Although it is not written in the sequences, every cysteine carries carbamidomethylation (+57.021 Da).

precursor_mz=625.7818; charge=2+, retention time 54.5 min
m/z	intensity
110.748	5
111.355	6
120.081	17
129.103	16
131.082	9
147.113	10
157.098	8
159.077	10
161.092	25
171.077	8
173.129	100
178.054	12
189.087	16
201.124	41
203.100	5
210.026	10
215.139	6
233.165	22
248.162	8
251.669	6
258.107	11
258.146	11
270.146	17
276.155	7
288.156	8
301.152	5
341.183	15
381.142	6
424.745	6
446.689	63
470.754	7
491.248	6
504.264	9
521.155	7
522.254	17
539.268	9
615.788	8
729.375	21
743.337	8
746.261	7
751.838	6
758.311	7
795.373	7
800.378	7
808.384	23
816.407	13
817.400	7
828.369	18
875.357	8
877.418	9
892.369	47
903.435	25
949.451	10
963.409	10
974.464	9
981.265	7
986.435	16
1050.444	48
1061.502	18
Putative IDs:
- SISAPM[Oxidation]ENEEK: 0.99
Calculated monoisotopic mass: 1249.5496 Da
Precursor error: -0.5 ppm
Explained intensity: 49%
Backbone bonds with an ion: 5 of 10
Taxon: Saccharomyces cerevisiae
Order not shown by the fragments: S1-I2, P5-E9
Interpreted peaks:
110.748	5	n/a
111.355	6	n/a
120.081	17	n/a
129.103	16	y1-H2O
131.082	9	internal SA-CO
147.113	10	y1
157.098	8	n/a
159.077	10	internal SA
161.092	25	n/a
171.077	8	n/a
173.129	100	a2
178.054	12	n/a
189.087	16	n/a
201.124	41	b2
203.100	5	n/a
210.026	10	n/a
215.139	6	n/a
233.165	22	n/a
248.162	8	n/a
251.669	6	n/a
258.107	11	n/a
258.146	11	y2-H2O
270.146	17	b3-H2O
276.155	7	y2
288.156	8	b3
301.152	5	n/a
341.183	15	b4-H2O
381.142	6	n/a
424.745	6	n/a
446.689	63	y7²⁺
470.754	7	n/a
491.248	6	n/a
504.264	9	n/a
521.155	7	n/a
522.254	17	n/a
539.268	9	n/a
615.788	8	n/a
729.375	21	n/a
743.337	8	n/a
746.261	7	n/a
751.838	6	n/a
758.311	7	n/a
795.373	7	n/a
800.378	7	n/a
808.384	23	n/a
816.407	13	n/a
817.400	7	n/a
828.369	18	y7-CH4SO
875.357	8	n/a
877.418	9	n/a
892.369	47	y7
903.435	25	n/a
949.451	10	n/a
963.409	10	y8
974.464	9	n/a
981.265	7	n/a
986.435	16	n/a
1050.444	48	y9
1061.502	18	n/a

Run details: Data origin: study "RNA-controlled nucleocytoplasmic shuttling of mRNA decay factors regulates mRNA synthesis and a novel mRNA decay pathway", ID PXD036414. Species sampled: Saccharomyces cerevisiae. FLAG-tagged Xrn1 interactome affinity purified from yeast, separated by SDS-PAGE, in-gel trypsin digestion, LC-MS/MS on Q Exactive. Conditions of this sample: treatment: anti-FLAG pull-down (bait Xrn1-FLAG); extract: SDS-PAGE in-gel tryptic digest. For digestion, trypsin was used. Fragment spectra were generated by HCD and measured on Q Exactive.